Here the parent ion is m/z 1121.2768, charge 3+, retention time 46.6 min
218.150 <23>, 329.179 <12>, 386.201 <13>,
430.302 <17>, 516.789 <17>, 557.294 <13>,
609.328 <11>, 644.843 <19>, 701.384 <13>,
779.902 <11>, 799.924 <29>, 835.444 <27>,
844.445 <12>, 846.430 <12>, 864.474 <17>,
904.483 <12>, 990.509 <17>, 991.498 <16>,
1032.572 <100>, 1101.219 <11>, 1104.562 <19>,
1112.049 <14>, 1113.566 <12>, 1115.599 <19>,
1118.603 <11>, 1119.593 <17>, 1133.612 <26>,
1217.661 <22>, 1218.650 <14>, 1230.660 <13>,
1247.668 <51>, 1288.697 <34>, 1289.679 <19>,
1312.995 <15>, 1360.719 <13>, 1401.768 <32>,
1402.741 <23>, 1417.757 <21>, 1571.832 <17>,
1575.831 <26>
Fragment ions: y2+ +AK 218.150 | y4+ +LV 430.302 | y8+ 864.474 | y10+ +PA 1032.572 | y10++ 516.789 | y11+ +T 1133.612 | y12+ +N 1247.668 | y14+ +GL 1417.757 | y16+ +GT 1575.831 | b5+ 557.294 | b8+ +PHL 904.483 | b10+ +AE 1104.562 | b11+ +L 1217.661 | b11++ 609.328 | b12+ +A 1288.697 | b12++ 644.843 | b13+ +L 1401.768 | b13++ 701.384 | b17++ 844.445 | y16-NH3++ 779.902 | b16-H2O++ 799.924 | b17-H2O++ 835.444 | a3+ 329.179 | precursor-NH3+++ 1115.599 | internal-TGLN 386.201
Best match: LENSLPHLAELALGGTAVGTGLNTPAGYDVLVAK (probable, 90%)
Chemical formula: C150H245N39O48 | Monoisotopic mass: 3360.7929 Da | Mass error: +4.7 ppm | Bond coverage: 15 of 33 | Precursor neutral mass: 3360.809 Da | Specificity: one end was not made by the enzyme | Residues whose order the peaks leave open: L1-L5, P6-L8, A9-E10, G14-A17, G19-T20, G21-L22, P25-A26, G27-V30, L31-V32, A33-K34

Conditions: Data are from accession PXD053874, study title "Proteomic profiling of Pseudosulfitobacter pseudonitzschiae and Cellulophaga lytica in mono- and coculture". Organisms in this study: Cellulophaga lytica and Pseudosulfitobacter pseudonitzschiae. Enzyme used for proteolysis: trypsin. Instrument used: Orbitrap Exploris 480. Fragmentation used: HCD.